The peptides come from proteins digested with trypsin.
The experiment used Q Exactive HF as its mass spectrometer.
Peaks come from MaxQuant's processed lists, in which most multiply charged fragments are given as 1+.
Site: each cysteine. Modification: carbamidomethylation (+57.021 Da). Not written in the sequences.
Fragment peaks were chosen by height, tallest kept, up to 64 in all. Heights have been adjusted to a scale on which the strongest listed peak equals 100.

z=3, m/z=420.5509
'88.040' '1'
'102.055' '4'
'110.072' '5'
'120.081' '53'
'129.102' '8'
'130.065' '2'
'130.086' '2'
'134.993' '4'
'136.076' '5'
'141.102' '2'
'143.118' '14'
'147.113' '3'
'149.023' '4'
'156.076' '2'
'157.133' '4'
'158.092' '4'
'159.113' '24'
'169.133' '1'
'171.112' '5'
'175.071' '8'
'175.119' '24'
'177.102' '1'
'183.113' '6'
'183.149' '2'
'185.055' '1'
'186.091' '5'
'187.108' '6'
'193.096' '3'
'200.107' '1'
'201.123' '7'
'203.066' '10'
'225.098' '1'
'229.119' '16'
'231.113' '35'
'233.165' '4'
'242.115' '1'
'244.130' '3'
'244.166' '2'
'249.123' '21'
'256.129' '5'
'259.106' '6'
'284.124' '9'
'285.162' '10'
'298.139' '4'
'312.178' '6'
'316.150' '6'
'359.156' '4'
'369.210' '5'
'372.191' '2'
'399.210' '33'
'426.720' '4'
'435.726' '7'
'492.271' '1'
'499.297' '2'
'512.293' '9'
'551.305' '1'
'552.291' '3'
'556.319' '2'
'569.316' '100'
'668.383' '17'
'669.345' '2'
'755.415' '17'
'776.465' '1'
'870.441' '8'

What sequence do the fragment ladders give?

A neutral mass of 1258.631 Da follows from the precursor at m/z 420.5509 with charge 3+.

The y series is read from the C-terminus and starts from water plus a proton (19.018):
y1 175.119: +156.101 = R
y2 312.178: +137.059 = H
y3 399.210: +87.032 = S
y4 512.293: +113.083 = L/I
y5 569.316: +57.023 = G
y6 668.383: +99.067 = V
y7 755.415: +87.032 = S
y8 870.441: +115.026 = D
The whole peptide (MH+) lies 389.20 above the last y ion, matching a gap, left open

The steps fix [389.20 Da]DSVGLSHR, where a mass stands for residues that they leave open. L stands for leucine or isoleucine, which have the same mass.

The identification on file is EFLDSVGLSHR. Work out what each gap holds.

389.20 Da is EFL, whose residues add up to 389.195.
Calculated mass 1258.631 Da; observed 1258.631 Da.

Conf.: 99%
Identified fragments:
88.040	immonium D
102.055	a1
110.072	immonium H
120.081	immonium F
143.118	internal GL-CO
158.092	y1-NH3
159.113	internal SV-CO
171.112	internal GL
175.071	internal DS-CO
175.119	y1
183.113	internal LS-H2O
185.055	internal DS-H2O
187.108	internal SV
200.107	y3++
201.123	internal LS
203.066	internal DS
225.098	internal SH
229.119	internal LD
244.130	internal SVG
249.123	a2
259.106	b2-H2O
285.162	y5++
298.139	internal LDS-H2O
312.178	y2
316.150	internal LDS
359.156	internal DSVG
369.210	y7-H2O++
372.191	b3-H2O
399.210	y3
426.720	y8-H2O++
435.726	y8++
492.271	y9++
512.293	y4
551.305	y5-H2O
552.291	y5-NH3
569.316	y5
668.383	y6
755.415	y7
870.441	y8